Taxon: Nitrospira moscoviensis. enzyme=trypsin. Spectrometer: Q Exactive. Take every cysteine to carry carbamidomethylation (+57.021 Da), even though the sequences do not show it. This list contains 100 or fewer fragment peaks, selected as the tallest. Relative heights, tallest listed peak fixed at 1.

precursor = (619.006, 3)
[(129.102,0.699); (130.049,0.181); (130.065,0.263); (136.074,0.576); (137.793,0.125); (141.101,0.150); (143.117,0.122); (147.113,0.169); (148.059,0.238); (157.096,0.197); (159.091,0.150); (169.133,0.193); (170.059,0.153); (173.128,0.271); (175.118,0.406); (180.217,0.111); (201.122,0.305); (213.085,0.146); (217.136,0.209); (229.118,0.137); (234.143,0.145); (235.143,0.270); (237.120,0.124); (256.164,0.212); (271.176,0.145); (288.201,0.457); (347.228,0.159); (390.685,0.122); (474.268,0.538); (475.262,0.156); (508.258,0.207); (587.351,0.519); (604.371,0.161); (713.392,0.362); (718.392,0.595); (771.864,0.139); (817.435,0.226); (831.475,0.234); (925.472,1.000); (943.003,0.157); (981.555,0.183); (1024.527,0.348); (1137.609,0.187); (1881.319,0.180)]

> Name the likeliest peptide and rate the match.
SILRQDPDVIMIGEIR
P(correct): 99%
Alternative assignments: -

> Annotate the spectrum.
175.118 [y1]; 288.201 [y2]; 474.268 [y4]; 587.351 [y5]; 718.392 [y6]; 831.475 [y7]; 201.122 [b2]; 713.392 [b6]; 925.472 [b8]; 1024.527 [b9]; 1137.609 [b10]; 271.176 [y2-NH3]; 173.128 [a2]; 213.085 [int. DP]

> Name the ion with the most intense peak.
That's b8 at m/z 925.472, in other words the first 8 residues (SILRQDPD), charge 1+.